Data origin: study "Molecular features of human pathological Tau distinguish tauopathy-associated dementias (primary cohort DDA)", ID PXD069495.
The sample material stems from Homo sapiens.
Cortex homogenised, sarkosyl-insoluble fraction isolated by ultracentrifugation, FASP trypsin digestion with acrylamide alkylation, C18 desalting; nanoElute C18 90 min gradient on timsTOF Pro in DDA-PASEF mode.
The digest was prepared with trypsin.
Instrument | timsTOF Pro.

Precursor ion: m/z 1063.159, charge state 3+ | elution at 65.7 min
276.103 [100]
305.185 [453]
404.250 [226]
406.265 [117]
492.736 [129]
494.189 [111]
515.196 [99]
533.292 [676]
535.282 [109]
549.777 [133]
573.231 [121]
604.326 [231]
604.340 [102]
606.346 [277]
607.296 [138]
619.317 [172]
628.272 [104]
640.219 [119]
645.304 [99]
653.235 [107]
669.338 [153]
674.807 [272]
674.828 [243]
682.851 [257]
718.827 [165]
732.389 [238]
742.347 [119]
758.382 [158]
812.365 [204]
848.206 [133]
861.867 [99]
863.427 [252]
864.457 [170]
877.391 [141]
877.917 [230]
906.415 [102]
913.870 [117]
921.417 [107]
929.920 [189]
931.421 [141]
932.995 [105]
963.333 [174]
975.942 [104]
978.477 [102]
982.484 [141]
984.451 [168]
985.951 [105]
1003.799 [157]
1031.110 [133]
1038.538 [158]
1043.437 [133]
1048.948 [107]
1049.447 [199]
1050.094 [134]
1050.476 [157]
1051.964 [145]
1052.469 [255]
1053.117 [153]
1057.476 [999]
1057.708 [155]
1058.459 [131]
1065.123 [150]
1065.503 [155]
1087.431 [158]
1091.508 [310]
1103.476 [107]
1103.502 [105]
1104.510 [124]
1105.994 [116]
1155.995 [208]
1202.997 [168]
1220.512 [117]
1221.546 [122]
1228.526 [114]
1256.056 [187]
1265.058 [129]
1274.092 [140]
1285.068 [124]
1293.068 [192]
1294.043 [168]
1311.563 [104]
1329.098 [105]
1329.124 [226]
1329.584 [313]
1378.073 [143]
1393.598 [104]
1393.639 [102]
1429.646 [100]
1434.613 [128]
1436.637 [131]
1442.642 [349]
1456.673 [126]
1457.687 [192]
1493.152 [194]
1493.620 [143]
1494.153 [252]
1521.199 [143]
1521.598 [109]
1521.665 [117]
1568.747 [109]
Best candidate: C[+71.0371]TAGQILSHPWVSDDASQENNMQAEVTGK
Probability: 99%
Modifications: propionamide on C1 | Calculated monoisotopic mass: 3186.4346 Da | Explained intensity: 32% | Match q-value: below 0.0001 | Protein: Serine/threonine-protein kinase DCLK2 (DCLK2, Q8N568) | Precursor neutral mass: 3186.455 Da | Residues whose order the peaks leave open: C1-T2, A3-I6, S8-H9, P10-V12, S13-S17, T27-G28
Peak labels: 276.103 [b2]; 305.185 [y3]; 404.250 [y4]; 515.196 [b5-NH3]; 533.292 [y5]; 604.326 [y6]; 628.272 [b6-NH3]; 645.304 [b6]; 674.807 [y12++]; 682.851 [b12++]; 732.389 [y7]; 758.382 [b7]; 863.427 [y8]; 975.942 [b18-NH3++]; 982.484 [b9]; 984.451 [b18++]; 1057.476 [parent-NH3+++]; 1091.508 [y10]; 1103.502 [y20++]; 1105.994 [b20++]; 1228.526 [b22++]; 1456.673 [y27++]; 1521.199 [b28++]